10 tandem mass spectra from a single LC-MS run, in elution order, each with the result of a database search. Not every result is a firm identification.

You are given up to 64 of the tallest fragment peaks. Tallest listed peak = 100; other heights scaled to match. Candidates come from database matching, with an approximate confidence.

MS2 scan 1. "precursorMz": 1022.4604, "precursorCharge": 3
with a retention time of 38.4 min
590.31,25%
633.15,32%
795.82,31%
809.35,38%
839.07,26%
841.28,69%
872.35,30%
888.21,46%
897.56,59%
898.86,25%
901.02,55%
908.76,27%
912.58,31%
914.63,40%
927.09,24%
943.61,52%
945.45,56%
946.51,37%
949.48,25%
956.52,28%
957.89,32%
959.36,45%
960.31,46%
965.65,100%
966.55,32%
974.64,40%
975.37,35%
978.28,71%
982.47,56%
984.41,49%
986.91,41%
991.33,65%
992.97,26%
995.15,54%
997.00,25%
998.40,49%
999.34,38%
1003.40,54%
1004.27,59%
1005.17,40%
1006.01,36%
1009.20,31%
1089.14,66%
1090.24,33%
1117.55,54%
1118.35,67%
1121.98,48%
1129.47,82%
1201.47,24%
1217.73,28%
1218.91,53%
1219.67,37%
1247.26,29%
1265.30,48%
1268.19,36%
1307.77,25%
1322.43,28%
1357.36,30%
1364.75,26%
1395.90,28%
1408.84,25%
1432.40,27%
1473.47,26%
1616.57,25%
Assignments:
* 1089.14 = b21(2+)
* 945.45 = y27(3+)
* 901.02 = y18(2+)
* 1117.55 = y11
* 888.21 = y8
* 959.36 = y9
* 974.64 = b18(2+)
* 872.35 = y17(2+)
* 1395.90 = b27(2+)
* 1217.73 = b23(2+)
* 1322.43 = b26-H2O(2+) or b26-NH3(2+)
* 1432.40 = b13-NH3
Interpretation: ETPWHGQGQDQGQGPSQESAAEQGAVEKQ at M+1 [0.35]
Neutral mass: 3064.359 Da (M+1 peak)

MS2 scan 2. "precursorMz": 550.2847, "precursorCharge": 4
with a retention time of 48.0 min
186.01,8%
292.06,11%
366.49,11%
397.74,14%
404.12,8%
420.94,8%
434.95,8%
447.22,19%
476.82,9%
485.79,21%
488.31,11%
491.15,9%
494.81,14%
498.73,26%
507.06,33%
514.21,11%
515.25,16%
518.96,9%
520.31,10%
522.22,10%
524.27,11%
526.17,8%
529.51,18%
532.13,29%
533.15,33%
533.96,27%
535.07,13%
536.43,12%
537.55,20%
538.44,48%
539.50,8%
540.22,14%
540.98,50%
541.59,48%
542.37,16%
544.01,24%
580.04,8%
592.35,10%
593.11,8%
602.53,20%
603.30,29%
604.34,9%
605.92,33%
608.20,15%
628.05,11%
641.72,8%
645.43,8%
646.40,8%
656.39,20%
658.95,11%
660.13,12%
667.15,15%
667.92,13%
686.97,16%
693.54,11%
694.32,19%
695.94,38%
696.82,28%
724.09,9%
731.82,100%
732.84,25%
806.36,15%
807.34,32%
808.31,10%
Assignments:
* 731.82 = b14(2+)
* 605.92 = y11(2+)
* 656.39 = y12(2+)
* 494.81 = b9(2+)
* 592.35 = b6-H2O
* 522.22 = y4
Interpretation: EIRPGGNYTITCVGNTPHLR [0.90]
Error: +1.6 ppm | Matched intensity: 16% | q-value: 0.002 | Neutral mass: 2197.110 Da

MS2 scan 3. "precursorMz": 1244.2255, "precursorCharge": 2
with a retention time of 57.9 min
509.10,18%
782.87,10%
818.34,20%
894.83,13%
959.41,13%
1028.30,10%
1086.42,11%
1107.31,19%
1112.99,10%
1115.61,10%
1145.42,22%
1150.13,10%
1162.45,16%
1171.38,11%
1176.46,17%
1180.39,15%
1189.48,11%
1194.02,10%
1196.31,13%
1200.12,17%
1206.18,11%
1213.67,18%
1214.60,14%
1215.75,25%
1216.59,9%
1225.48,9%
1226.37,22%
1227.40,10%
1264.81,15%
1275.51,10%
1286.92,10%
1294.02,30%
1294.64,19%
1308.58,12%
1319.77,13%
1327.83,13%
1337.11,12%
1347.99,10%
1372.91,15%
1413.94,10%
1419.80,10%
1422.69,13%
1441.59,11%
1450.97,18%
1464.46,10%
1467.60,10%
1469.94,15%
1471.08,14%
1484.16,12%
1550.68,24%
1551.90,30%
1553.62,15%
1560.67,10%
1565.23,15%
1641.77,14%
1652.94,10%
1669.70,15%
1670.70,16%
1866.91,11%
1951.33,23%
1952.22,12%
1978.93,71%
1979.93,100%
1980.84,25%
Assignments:
* 1979.93 = b19 iso1
* 1978.93 = b19
* 1550.68 = y14
* 818.34 = y7
* 509.10 = y4
* 1670.70 = b16 iso1
* 1669.70 = b16
* 1641.77 = a16
* 1441.59 = b14-H2O
* 1028.30 = y9
* 1115.61 = y10
* 1225.48 = y11-H2O
Interpretation: RPIPISTTAPPIQSPLPVIPHQK [0.70]; alternatively RPIPISTTAPPVQTPLPVIPHQK [0.20]
The evidence is split between these peptides.
Neutral mass: 2486.436 Da

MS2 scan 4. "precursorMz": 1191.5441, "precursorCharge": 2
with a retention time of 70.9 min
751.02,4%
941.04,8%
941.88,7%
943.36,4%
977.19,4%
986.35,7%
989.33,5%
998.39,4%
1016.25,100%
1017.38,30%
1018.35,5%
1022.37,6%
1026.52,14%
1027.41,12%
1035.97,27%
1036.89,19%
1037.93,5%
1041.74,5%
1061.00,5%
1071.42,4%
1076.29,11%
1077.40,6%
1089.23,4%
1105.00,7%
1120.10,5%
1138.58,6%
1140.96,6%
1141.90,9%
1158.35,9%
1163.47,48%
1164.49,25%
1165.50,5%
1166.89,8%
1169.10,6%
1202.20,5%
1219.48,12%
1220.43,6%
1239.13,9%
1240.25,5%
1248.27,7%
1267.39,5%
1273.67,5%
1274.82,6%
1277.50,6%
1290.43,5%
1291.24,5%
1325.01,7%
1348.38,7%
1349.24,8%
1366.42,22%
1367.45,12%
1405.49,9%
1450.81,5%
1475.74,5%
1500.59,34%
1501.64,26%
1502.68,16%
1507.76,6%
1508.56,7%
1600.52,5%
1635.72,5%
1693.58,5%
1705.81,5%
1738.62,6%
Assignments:
* 1016.25 = y10
* 1163.47 = y11
* 1017.38 = y10 iso1
* 1164.49 = y11 iso1
* 1366.42 = b12
* 1219.48 = b11
* 1367.45 = b12 iso1
* 1141.90 = y21(2+)
* 1405.49 = y13
* 1349.24 = b12-NH3
* 1348.38 = b12-H2O
* 1738.62 = y16
* 1220.43 = b11 iso1
* 1635.72 = y15
* 1693.58 = b15
* 977.19 = b9
* 1089.23 = b10-NH3
* 998.39 = y10-H2O
Interpretation: VDSDNLCTEEIFPTEGAGTDLR [0.90]
Error: +1.8 ppm | Matched intensity: 46% | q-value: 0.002 | Neutral mass: 2381.074 Da

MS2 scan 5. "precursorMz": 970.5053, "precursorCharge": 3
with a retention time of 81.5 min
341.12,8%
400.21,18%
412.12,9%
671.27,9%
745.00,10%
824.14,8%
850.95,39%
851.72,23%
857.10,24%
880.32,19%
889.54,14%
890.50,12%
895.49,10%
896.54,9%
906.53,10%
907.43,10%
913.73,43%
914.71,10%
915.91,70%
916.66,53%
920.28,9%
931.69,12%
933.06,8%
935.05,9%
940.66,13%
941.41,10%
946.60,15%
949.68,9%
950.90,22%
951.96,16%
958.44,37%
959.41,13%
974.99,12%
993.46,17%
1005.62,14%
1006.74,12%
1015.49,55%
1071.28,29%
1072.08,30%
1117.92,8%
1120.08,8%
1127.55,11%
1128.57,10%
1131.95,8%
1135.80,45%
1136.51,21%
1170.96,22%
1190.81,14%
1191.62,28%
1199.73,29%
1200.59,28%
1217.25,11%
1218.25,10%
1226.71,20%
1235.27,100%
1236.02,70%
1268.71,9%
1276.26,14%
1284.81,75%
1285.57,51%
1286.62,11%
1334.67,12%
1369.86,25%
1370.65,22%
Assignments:
* 1235.27 = y21(2+)
* 1284.81 = y22(2+)
* 1015.49 = y17(2+)
* 1135.80 = y19(2+)
* 913.73 = y24(3+)
* 850.95 = y14(2+)
* 958.44 = y16(2+)
* 1199.73 = y20(2+)
* 1369.86 = y24(2+)
* 857.10 = y22(3+)
* 400.21 = y3
* 993.46 = b10
* 946.60 = y25(3+)
* 1005.62 = b18(2+)
* 1190.81 = y20-H2O(2+) or b12-H2O
* 1334.67 = y23(2+)
* 671.27 = y6
* 341.12 = b4
Interpretation: AVAVVAQQLLSQGEHYWEVEVGDKPR at M+1 [0.90]
Matched intensity: 41% | Neutral mass: 2908.494 Da (M+1 peak)

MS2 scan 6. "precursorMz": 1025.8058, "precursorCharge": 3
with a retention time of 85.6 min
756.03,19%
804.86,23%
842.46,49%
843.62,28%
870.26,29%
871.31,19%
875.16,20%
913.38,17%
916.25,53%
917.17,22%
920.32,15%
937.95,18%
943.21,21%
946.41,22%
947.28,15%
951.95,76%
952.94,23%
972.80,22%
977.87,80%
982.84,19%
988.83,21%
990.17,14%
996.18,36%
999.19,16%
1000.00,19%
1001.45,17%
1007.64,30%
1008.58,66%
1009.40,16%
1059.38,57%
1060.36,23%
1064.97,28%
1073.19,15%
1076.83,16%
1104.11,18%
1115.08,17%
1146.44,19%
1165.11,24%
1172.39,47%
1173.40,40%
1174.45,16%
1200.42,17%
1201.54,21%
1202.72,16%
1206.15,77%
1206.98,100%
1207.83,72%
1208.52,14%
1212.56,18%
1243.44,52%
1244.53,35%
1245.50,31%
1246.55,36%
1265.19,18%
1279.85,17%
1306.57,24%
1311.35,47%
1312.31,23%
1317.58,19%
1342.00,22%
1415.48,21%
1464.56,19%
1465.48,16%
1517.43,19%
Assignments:
* 951.95 = y17(2+)
* 1008.58 = y18(2+)
* 1059.38 = b9
* 916.25 = y16(2+)
* 1243.44 = b11
* 1172.39 = b10
* 1173.40 = b10 iso1
* 1244.53 = b11 iso1
* 870.26 = y7
* 1064.97 = y19(2+)
* 1165.11 = y21(2+)
* 1060.36 = b9 iso1
* 946.41 = b8
* 875.16 = b7
* 871.31 = y7 iso1
* 1464.56 = b26(2+)
* 1517.43 = y13
* 937.95 = b17(2+)
* 1200.42 = y10
* 947.28 = b8 iso1
Interpretation: MKEEEVEALLAGQEDSN(deam)GC(cam)INYEAFVK at M+1 [0.75]; alternatively MKEEEVEALLAGQEDSNGC(cam)IN(deam)YEAFVK at M+1 [0.10]
Neutral mass: 3074.396 Da (M+1 peak)

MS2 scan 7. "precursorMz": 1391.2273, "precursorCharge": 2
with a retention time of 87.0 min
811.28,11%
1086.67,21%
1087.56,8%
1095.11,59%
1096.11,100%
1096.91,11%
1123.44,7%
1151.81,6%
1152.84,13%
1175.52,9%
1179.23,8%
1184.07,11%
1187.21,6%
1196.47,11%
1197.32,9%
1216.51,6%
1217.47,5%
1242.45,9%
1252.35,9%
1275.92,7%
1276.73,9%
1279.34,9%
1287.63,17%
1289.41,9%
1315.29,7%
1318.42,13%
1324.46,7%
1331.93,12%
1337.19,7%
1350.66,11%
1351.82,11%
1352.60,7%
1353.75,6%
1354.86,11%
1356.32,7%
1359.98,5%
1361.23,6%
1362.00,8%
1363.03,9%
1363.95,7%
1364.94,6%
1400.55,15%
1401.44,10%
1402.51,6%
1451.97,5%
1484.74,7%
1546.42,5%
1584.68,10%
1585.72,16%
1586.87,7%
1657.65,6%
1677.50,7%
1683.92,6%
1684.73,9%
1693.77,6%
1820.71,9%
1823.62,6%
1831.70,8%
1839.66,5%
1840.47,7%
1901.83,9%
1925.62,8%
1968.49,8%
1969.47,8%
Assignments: nothing assigned
Interpretation: no confident match
Neutral mass: 2780.440 Da

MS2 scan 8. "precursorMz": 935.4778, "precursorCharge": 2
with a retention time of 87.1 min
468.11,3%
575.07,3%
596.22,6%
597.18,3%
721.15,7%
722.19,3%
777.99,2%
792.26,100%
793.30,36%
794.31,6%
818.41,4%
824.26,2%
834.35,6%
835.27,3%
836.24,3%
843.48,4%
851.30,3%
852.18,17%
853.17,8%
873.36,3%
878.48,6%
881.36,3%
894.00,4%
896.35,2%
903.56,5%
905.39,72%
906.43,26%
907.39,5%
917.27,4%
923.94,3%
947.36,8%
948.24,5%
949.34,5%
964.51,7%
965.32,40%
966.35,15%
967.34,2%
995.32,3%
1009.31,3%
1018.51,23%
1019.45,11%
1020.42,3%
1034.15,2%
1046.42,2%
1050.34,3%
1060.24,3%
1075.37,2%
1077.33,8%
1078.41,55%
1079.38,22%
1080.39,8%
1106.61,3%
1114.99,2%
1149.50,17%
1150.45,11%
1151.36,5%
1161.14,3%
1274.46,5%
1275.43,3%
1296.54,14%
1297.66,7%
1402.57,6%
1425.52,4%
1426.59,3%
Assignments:
* 792.26 = y8
* 905.39 = y9
* 1078.41 = b9
* 965.32 = b8
* 793.30 = y8 iso1
* 906.43 = y9 iso1
* 1018.51 = y10
* 1079.38 = b9 iso1
* 1149.50 = y11
* 852.18 = b7
* 966.35 = b8 iso1
* 1296.54 = y12
* 1150.45 = y11 iso1
* 1019.45 = y10 iso1
* 947.36 = b8-H2O
* 853.17 = b7 iso1
* 1297.66 = y12 iso1
* 721.15 = b6
* 596.22 = y6
* 1402.57 = b13
* 1274.46 = b11
* 468.11 = y4
* 722.19 = b6 iso1
* 597.18 = y6 iso1
* 1275.43 = b11 iso1
* 824.26 = a7
Interpretation: LAMQ(deam)EFMILPVGASSFK [0.95]
Error: -0.3 ppm | Matched intensity: 78% | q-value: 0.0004 | Neutral mass: 1868.941 Da

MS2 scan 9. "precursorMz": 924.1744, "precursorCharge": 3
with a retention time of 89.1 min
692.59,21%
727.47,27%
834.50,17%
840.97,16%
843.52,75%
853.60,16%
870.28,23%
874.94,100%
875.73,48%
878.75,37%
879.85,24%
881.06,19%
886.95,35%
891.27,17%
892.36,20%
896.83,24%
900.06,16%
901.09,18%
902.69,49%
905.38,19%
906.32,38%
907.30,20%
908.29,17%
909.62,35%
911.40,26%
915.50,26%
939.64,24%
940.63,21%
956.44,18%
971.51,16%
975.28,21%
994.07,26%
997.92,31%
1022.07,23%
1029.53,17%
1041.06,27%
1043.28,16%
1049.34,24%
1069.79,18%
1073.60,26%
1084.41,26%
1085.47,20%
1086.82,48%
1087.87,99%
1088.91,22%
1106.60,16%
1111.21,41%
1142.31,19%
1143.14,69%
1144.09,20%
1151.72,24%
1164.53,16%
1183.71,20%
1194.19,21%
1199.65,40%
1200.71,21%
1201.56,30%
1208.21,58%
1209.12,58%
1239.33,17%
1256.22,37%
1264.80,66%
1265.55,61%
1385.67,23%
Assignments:
* 843.52 = y14(2+) or b14(2+)
* 1264.80 = y21(2+)
* 1208.21 = y20(2+)
* 1086.82 = y18(2+)
* 1199.65 = y10
* 727.47 = y6
* 1084.41 = b9 or y9
* 1151.72 = y19(2+)
* 1385.67 = b11
* 1022.07 = b17(2+)
* 1200.71 = y10 iso1
* 956.44 = b8
* 834.50 = b14-H2O(2+) or y14-H2O(2+)
* 971.51 = y8
* 900.06 = b15(2+)
Interpretation: LQLLEPFDKWDGKDLEDLQILIK at M+1 [0.90]
Matched intensity: 25% | Neutral mass: 2769.501 Da (M+1 peak)

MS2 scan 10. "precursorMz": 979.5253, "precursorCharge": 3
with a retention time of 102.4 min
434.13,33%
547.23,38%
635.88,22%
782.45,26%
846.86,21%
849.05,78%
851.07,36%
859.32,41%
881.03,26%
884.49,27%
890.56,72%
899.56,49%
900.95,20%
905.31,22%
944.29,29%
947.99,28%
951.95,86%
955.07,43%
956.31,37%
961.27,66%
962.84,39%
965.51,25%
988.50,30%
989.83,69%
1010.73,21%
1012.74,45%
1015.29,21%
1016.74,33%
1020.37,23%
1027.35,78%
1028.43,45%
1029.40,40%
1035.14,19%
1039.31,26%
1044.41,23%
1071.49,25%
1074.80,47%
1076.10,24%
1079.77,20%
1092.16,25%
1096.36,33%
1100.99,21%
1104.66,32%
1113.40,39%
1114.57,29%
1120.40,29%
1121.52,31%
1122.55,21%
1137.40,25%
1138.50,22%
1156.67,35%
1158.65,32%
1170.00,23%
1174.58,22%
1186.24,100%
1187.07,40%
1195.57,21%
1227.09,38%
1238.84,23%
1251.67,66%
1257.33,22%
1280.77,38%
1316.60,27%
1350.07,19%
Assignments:
* 1027.35 = y10 or b10
* 890.56 = b17(2+)
* 955.07 = y18(2+) or b18(2+)
* 859.32 = y8
* 1156.67 = y11
* 1039.31 = b20(2+)
* 905.31 = y17(2+)
* 846.86 = y16-H2O(2+)
Interpretation: FAPAEQVQGVVVTLLNLEPAPGFTANPR at M+1 [0.30]; alternatively FAPAEQ(deam)VQGVVVTLLNLEPAPGFTANPR [0.15]; alternatively FAPAEQVQ(deam)GVVVTLLNLEPAPGFTANPR [0.10]
Neutral mass: 2935.554 Da (M+1 peak)

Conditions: Digestion enzyme: trypsin. The spectra were recorded with CID fragmentation. Fragment masses are of low resolution, good to about 0.5 m/z.